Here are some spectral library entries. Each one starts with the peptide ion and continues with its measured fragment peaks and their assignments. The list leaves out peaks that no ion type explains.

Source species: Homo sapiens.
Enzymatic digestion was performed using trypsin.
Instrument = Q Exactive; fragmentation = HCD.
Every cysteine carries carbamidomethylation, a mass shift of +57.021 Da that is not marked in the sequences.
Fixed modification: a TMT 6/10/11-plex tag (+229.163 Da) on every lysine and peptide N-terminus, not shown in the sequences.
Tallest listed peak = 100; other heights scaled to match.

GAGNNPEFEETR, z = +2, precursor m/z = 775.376
120.0808 <13> [imm(F)] | 158.0922 <19> [y1-NH3] | 175.1188 <41> [y1]
199.1078 <5> [internal-PE-CO] | 227.1026 <18> [internal-PE] | 230.1701 <60> [whole tag]
259.1398 <16> [y2-NH3] | 259.1965 <4> [a1] | 276.1663 <81> [y2]
277.1181 <5> [internal-EF] | 287.1922 <26> [b1] | 330.2341 <17> [a2]
358.2285 <29> [b2] | 374.1716 <4> [internal-PEF] | 405.2082 <22> [y3]
415.2499 <14> [b3] | 501.2979 <12> [a4] | 529.2928 <53> [b4]
615.3412 <28> [a5] | 643.3354 <100> [b5] | 681.3189 <37> [y5]
766.8608 <20> [p-NH3(2+)] | 841.4378 <14> [a7] | 869.4316 <53> [b7]
907.4147 <39> [y7] | 988.5055 <5> [a8] | 1004.4295 <12> [y8-NH3]
1016.4974 <4> [b8] | 1017.5003 <5> [b8 isotope] | 1135.4994 <5> [y9]
1145.5432 <17> [b9] | 1192.5250 <15> [y10] | 1246.5878 <5> [a10]
1257.5571 <4> [b10-NH3] | 1274.5878 <15> [b10]
Estimated confidence: 99%

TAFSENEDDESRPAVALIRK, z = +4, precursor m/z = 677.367
120.0811 <19> [imm(F)] | 230.1699 <100> [whole tag] | 331.2158 <16> [b1]
376.2757 <28> [y1] | 402.2531 <17> [b2] | 447.2949 <38> [y10(3+)]
490.3095 <36> [y11(3+)] | 500.3441 <5> [y7(2+)] | 515.3502 <7> [y2-NH3]
528.6506 <18> [y12(3+)] | 528.9861 <19> [y12(3+) isotope] | 548.8732 <46> [y8(2+)]
549.3207 <19> [b3] | 566.9899 <12> [y13(3+)] | 608.3571 <5> [a4]
628.4319 <10> [y3-NH3] | 636.3526 <16> [b4] | 648.0209 <6> [y15(3+)]
661.9236 <15> [y10-NH3(2+)] | 726.4445 <11> [y11-NH3(2+)] | 765.3945 <14> [b5]
783.9595 <5> [y12-NH3(2+)] | 792.7479 <6> [y19(3+)] | 879.4362 <6> [b6]
1031.4912 <5> [b17(2+)] | 1071.0494 <15> [y17-NH3(2+)] | 1079.5587 <5> [y17(2+)]
1096.7399 <5> [y8] | 1123.5060 <16> [b8] | 1144.5707 <10> [y18-NH3(2+)]
1238.5212 <6> [b9]
Estimated confidence: 99%

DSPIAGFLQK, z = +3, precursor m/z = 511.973
120.0810 <94> [imm(F)] | 177.1020 <8> [internal-GF-CO] | 205.0969 <2> [internal-GF]
230.1700 <34> [whole tag] | 244.1569 <9> [y2-NH3(2+)] | 252.6702 <2> [y2(2+)]
276.1337 <2> [internal-AGF] | 345.1965 <17> [b1] | 376.2755 <79> [y1]
404.2343 <12> [a2] | 414.2184 <5> [b2-H2O] | 432.2291 <63> [b2]
486.3245 <10> [y2-H2O] | 487.3070 <44> [y2-NH3] | 504.3339 <100> [y2]
529.2816 <10> [b3] | 614.3704 <26> [a4] | 617.4201 <28> [y3]
642.3658 <52> [b4] | 685.4049 <6> [a5] | 713.4032 <32> [b5]
742.4296 <4> [a6] | 770.4246 <92> [b6] | 821.5046 <5> [y5]
889.4973 <16> [a7] | 892.5402 <2> [y6] | 917.4886 <13> [b7]
Estimated confidence: 99%

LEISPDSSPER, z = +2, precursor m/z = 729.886
175.1189 <40> [y1] | 199.1078 <3> [internal-PE-CO] | 213.0870 <5> [internal-PD]
227.1026 <14> [internal-PE] | 230.1701 <100> [whole tag] | 315.2596 <15> [a1]
343.2544 <20> [b1] | 384.1879 <35> [y3-NH3] | 401.2132 <10> [y3]
444.3019 <11> [a2] | 472.2970 <49> [b2] | 488.2448 <4> [y4]
557.3864 <4> [a3] | 575.2782 <84> [y5] | 585.3803 <20> [b3]
672.4126 <26> [b4] | 787.3596 <11> [y7] | 874.3903 <8> [y8]
884.4914 <32> [b6] | 971.5232 <5> [b7] | 987.4778 <16> [y9]
1058.5529 <4> [b8] | 1116.5155 <12> [y10]
Estimated confidence: 99%

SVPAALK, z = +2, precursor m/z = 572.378
169.0973 <3> [internal-PA] | 230.1703 <87> [whole tag] | 240.1343 <14> [internal-PAA]
289.2075 <19> [a1] | 316.2180 <2> [y4(2+)] | 317.2024 <96> [b1]
364.7473 <2> [y5(2+)] | 376.2760 <46> [y1] | 388.2757 <51> [a2]
398.2601 <11> [b2-H2O] | 416.2707 <62> [b2] | 489.3598 <23> [y2]
556.3674 <6> [a4] | 560.3977 <25> [y3] | 563.3757 <3> [p-H2O(2+)]
584.3595 <14> [b4] | 627.4031 <3> [a5] | 631.4350 <8> [y4]
655.3973 <18> [b5] | 728.4877 <100> [y5] | 768.4788 <11> [b6]
827.5609 <10> [y6]
Estimated confidence: 99%

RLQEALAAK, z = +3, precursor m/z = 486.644
230.1702 <81> [whole tag] | 376.2757 <100> [y1] | 378.7312 <11> [b4(2+)]
414.2509 <13> [b5(2+)] | 447.3124 <19> [y2] | 470.7915 <9> [b6(2+)]
482.3286 <5> [b2-NH3] | 506.3141 <6> [b7(2+)] | 518.3510 <27> [y3]
610.3864 <3> [b3-NH3] | 631.4331 <7> [y4] | 739.4304 <10> [b4-NH3]
756.4578 <7> [b4] | 810.4683 <10> [b5-NH3] | 827.4957 <6> [b5]
Estimated confidence: 98%